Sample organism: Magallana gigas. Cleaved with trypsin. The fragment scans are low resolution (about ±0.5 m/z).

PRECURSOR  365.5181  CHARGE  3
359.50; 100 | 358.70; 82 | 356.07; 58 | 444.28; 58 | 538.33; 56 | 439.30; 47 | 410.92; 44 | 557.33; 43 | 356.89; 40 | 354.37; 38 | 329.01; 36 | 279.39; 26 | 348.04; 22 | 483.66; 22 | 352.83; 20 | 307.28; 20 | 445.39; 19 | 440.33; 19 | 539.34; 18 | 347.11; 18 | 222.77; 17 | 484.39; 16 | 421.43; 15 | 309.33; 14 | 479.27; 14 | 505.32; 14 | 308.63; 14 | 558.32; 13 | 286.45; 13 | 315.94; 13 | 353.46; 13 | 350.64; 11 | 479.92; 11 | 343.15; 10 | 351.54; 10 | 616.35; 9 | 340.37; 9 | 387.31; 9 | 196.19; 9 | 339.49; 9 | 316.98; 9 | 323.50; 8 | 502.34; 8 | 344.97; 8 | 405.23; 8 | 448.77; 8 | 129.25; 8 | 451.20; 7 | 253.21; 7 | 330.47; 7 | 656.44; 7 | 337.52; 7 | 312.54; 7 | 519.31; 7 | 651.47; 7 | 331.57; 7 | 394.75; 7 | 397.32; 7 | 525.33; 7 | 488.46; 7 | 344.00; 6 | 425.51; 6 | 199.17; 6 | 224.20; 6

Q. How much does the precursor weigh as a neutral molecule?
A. Mass (neutral) 1093.532 Da, computed as (m/z − 1.00728) × 3.

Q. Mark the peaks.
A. 307.28 = y(2) +C(+57.02)K, 444.28 = y(3) +H, 222.77 = y(3)++, 557.33 = y(4) +L, 279.39 = y(4)++, 656.44 = y(5) +V, 329.01 = y(5)++, 479.27 = y(8)++ +DSV, 253.21 = b(2) +HD, 439.30 = b(4) +SV, 538.33 = b(5) +V, 651.47 = b(6) +L, 394.75 = b(7)++ +H, 129.25 = y(1)-H2O, 359.50 = prec-H2O+++, 440.33 = b(4) M+1, 445.39 = y(3) M+1, 539.34 = b(5) M+1, 558.32 = y(4) M+1

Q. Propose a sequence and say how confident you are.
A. HDSVVLHC(+57.02)K - firm, 99%

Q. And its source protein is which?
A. Neural/ectodermal development factor IMP-L2 (CGI_10012826, K1PWM6), residues 51 to 59.

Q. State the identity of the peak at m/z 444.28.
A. The signal at m/z 444.28 is annotated y(3): the last 3 residues (HCK), charge 1+.